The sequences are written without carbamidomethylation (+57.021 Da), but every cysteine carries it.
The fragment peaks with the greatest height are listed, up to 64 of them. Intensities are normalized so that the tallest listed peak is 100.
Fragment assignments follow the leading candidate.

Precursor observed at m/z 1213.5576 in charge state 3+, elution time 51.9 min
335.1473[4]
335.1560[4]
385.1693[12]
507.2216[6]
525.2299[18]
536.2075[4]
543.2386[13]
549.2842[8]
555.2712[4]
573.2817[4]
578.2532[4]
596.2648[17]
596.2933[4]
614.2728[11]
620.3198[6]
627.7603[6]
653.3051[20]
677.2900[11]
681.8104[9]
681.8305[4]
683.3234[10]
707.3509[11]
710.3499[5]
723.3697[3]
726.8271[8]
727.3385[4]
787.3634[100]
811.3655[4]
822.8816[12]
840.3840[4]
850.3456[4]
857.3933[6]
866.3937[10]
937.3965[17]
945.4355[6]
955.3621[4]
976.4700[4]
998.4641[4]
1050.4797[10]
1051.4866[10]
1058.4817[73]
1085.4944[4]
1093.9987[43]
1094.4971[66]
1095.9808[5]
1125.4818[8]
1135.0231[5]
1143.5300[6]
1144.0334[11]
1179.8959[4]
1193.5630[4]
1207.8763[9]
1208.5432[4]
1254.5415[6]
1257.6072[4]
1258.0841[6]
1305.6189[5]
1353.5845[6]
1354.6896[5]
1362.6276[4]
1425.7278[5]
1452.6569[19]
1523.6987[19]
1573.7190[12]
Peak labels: {"335.1473": "y2 +CR", "549.2842": "y4 +TI", "620.3198": "y5 +A", "707.3509": "y6 +S", "937.3965": "y8 +DD", "1050.4797": "y9 +L", "1208.5432": "y11 +GT", "1305.6189": "y12 +P", "653.3051": "y12²⁺", "1362.6276": "y13 +G", "681.8104": "y13²⁺", "1573.7190": "y16 +PGG", "787.3634": "y16²⁺", "822.8816": "y17²⁺ +A", "866.3937": "y18²⁺ +S", "945.4355": "y20²⁺ +GT", "1058.4817": "y22²⁺ +PE", "1093.9987": "y23²⁺ +A", "1143.5300": "y24²⁺ +V", "1257.6072": "y26²⁺ +EV", "536.2075": "b5", "955.3621": "b10", "1125.4818": "b12 +GL", "1254.5415": "b13 +E", "1353.5845": "b14 +V", "1452.6569": "b15 +V", "1523.6987": "b16 +A", "596.2648": "y11-NH3²⁺", "1085.4944": "y23-NH3²⁺", "1135.0231": "y24-NH3²⁺", "683.3234": "b8-H3PO4", "850.3456": "b9-H2O", "857.3933": "b10-H3PO4", "1354.6896": "b15-H3PO4", "1425.7278": "b16-H3PO4", "1207.8763": "prec-NH3³⁺", "385.1693": "internal PEGT", "543.2386": "internal PEGTSA", "1051.4866": "y9 M+1", "1094.4971": "y23²⁺ M+1", "1144.0334": "y24²⁺ M+1"}
Sequences that fit:
* LAS[Phospho]PSGSTSSGLEVVAPEGTSAPGGGPGTLDDSATICR | 65%
* LASPS[Phospho]GSTSSGLEVVAPEGTSAPGGGPGTLDDSATICR | 15%
* LASPSGS[Phospho]TSSGLEVVAPEGTSAPGGGPGTLDDSATICR | 5%
Protein: Transcription intermediary factor 1-beta (TRIM28, Q13263)
Position in protein: 592-629
Observed mass: 3637.651 Da

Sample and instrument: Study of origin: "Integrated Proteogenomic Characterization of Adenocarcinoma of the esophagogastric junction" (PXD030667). The sample was obtained from Homo sapiens. Proteogenomic study of adenocarcinoma of the esophagogastric junction (AEG), profiling the proteome and phosphoproteome of tumor tissues and paired normal adjacent tissues from 103 untreated patients. Tumor versus normal differences and proteomic subtypes of tumors were examined. Protease: trypsin. Note that the instrument was autoflex.